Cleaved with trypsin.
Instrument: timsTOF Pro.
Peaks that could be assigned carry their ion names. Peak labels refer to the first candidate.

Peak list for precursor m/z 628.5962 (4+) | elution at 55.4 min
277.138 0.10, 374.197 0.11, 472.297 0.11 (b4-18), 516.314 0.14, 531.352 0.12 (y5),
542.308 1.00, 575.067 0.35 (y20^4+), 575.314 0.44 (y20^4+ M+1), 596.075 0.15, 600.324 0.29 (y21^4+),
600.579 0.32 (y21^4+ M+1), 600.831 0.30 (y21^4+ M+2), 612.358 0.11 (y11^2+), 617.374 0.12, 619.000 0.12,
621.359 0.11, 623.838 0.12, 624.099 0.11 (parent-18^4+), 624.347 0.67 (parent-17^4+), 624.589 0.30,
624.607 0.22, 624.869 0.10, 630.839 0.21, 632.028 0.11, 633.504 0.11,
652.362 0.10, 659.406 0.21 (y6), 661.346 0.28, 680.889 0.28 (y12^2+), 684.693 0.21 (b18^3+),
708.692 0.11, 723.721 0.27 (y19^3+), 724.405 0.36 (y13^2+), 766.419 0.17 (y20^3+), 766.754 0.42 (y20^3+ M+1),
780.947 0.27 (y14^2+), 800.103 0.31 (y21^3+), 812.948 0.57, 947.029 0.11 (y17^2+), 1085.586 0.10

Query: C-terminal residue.
The residue is lysine (K).

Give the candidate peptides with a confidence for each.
{"ITKFENAFLSHVISQHQALLSK": 0.99}